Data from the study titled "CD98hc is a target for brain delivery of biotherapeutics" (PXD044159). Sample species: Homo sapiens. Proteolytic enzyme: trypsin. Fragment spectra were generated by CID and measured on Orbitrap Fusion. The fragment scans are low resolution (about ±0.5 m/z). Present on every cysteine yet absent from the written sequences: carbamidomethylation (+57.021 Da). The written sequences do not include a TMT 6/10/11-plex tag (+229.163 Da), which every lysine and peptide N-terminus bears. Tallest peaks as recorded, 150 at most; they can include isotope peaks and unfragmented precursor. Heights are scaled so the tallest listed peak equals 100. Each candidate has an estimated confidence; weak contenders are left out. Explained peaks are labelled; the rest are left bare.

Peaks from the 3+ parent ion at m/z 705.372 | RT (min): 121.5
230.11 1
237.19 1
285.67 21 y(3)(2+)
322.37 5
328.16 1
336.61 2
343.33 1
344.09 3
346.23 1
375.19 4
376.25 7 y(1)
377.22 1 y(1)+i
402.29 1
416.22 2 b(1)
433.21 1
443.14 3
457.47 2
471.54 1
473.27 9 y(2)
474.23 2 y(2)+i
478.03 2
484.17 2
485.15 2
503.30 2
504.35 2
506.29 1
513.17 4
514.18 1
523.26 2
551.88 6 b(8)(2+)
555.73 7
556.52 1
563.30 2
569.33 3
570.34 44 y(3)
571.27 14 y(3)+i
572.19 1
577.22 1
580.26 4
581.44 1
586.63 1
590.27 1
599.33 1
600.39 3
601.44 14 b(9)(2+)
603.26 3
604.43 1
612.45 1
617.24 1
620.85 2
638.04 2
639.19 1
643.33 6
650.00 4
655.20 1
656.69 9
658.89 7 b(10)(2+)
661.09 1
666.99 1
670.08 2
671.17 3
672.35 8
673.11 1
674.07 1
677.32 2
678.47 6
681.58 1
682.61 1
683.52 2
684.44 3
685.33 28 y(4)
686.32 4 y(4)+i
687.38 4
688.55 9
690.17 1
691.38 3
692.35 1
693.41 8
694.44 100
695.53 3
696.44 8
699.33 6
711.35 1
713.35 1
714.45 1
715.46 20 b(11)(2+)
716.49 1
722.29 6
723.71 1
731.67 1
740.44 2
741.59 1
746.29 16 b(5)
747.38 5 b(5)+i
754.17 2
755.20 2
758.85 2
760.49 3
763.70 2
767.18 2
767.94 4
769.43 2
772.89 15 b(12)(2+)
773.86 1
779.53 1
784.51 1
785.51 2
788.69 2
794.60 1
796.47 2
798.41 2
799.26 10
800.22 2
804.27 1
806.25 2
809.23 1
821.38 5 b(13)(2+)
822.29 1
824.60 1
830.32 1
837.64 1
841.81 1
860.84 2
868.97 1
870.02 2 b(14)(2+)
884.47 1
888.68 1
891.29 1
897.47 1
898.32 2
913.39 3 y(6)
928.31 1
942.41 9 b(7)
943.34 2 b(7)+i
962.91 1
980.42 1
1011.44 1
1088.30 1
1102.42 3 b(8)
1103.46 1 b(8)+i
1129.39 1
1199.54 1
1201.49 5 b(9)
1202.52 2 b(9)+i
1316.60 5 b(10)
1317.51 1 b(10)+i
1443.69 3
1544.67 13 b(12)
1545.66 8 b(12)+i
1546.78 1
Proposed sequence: WSGGEPVCVDIDPPK, probability 99%
Formula: C89[13C]8H150N20[15N]2O28S | Matched intensity: 43% | Bonds covered: 10 of 14 | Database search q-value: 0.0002 | Protein's organism: Homo sapiens | Neutral mass: 2113.094 Da | Residues the ladder does not order: S2-E5, P6-V7